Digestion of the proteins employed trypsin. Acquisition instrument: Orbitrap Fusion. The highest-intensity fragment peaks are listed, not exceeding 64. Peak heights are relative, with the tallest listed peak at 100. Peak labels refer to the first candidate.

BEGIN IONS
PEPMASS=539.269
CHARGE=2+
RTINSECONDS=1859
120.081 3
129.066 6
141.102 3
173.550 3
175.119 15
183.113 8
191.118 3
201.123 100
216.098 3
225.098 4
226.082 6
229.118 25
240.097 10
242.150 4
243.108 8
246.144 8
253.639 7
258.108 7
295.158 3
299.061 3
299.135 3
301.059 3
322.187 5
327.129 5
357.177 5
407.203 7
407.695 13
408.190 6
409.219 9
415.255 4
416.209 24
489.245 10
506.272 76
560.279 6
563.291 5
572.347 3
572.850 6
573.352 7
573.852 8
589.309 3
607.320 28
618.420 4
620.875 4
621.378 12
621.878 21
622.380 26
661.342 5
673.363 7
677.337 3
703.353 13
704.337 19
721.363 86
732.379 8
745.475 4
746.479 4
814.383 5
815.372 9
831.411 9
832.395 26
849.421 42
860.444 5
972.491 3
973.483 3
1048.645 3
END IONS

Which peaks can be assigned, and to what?
imm(F)	120.08
y1	175.12
a2	201.12
int. NT	216.10
b2	229.12
int. LQ	242.15
int. QN	243.11
y4^2+	253.64
y5-H2O^2+	295.16
y2	322.19
b3	357.18
y3	409.22
y7-H2O^2+	416.21
y4-NH3	489.25
y4	506.27
y5-H2O	589.31
y5	607.32
y6-H2O	703.35
y6-NH3	704.34
y6	721.36
y7-H2O	831.41
y7-NH3	832.40
y7	849.42

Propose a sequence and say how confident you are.
DLQNTPSFR, 99%